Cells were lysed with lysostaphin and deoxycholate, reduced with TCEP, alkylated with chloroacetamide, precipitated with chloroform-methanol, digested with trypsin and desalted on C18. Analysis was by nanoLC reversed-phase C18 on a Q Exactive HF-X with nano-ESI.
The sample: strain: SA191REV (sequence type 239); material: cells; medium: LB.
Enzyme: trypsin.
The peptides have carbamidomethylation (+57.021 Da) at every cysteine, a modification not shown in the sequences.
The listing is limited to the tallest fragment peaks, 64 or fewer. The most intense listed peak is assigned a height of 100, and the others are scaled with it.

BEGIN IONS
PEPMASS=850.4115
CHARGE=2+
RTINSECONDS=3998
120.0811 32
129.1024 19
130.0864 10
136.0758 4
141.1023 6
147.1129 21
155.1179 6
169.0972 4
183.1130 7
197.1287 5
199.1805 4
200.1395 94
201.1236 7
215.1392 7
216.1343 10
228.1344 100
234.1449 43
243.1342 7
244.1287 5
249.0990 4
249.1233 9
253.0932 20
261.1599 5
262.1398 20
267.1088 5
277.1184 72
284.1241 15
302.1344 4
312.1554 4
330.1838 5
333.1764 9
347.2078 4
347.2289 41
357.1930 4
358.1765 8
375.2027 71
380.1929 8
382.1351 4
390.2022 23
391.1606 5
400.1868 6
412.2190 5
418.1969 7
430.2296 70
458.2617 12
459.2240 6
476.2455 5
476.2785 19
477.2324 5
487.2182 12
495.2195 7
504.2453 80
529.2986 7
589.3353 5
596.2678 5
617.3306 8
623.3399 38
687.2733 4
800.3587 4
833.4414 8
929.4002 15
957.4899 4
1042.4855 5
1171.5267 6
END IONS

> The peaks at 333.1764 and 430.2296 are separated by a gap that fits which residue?
Observed 97.0532, residue mass 97.0528, matched to proline (P).

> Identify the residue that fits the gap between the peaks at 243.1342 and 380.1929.
Measured gap 137.0587 versus residue mass 137.0589: a match to histidine (H).

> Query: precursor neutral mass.
The expression (m/z − 1.00728) × 2 evaluates to 1698.808 Da.

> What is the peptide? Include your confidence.
IEHDTFGEIEVPADK
ID confidence: 99%
Other contenders: none

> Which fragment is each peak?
{"147.1129": "y1", "262.1398": "y2", "333.1764": "y3", "430.2296": "y4", "529.2986": "y5", "957.4899": "y9", "243.1342": "b2", "380.1929": "b3", "495.2195": "b4", "596.2678": "b5", "800.3587": "b7", "929.4002": "b8", "1042.4855": "b9", "1171.5267": "b10", "129.1024": "y1-H2O", "130.0864": "y1-NH3", "244.1287": "y2-H2O", "412.2190": "y4-H2O", "215.1392": "a2", "284.1241": "int(PAD)", "382.1351": "int(EHD)", "120.0811": "Imm-F"}

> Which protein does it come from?
Fumarate hydratase class II (fumC, P64172), residues 5 to 19.

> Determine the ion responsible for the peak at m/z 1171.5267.
That peak, m/z 1171.5267, is b10: the first 10 residues (IEHDTFGEIE), charge 1+.